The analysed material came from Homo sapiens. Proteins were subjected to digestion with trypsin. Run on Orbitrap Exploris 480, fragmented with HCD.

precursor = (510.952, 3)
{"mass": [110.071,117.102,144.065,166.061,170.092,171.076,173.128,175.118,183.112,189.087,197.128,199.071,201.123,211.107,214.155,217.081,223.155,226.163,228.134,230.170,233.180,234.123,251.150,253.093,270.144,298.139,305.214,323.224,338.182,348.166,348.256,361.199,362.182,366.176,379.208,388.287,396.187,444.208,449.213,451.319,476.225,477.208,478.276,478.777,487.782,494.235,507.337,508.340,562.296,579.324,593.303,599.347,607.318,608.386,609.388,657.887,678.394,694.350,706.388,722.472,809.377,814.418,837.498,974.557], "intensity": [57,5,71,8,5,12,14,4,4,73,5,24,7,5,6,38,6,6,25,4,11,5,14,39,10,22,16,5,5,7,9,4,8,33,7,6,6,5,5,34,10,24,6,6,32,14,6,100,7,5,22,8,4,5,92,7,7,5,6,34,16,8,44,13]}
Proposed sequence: DTVQIHDITGK(+304.21), 0.99
Modified residues: a TMTpro tag on K11
Bond coverage: 8 of 10
From protein: Fibrinogen gamma chain (FGG, P02679)
Protein's organism: Homo sapiens
Identified fragments: imm(H) at 110.071 | int. TV-CO at 173.128 | int. TV-H2O at 183.112 | a2 at 189.087 | b2-H2O at 199.071 | int. TV at 201.123 | b2 at 217.081 | int. IH-CO at 223.155 | y1^2+ at 226.163 | int. VQ at 228.134 | int. IH at 251.150 | int. HD at 253.093 | b3-H2O at 298.139 | cleaved tag at 305.214 | int. IHD at 366.176 | int. QIH at 379.208 | b7-H2O^2+ at 396.187 | b4 at 444.208 | y1 at 451.319 | int. VQIH at 478.276 | y6-H2O^2+ at 478.777 | y6^2+ at 487.782 | int. QIHD at 494.235 | y2 at 508.340 | y8-H2O^2+ at 599.347 | y3 at 609.388 | y9^2+ at 657.887 | b6 at 694.350 | y4 at 722.472 | b7 at 809.377 | y5 at 837.498 | y6 at 974.557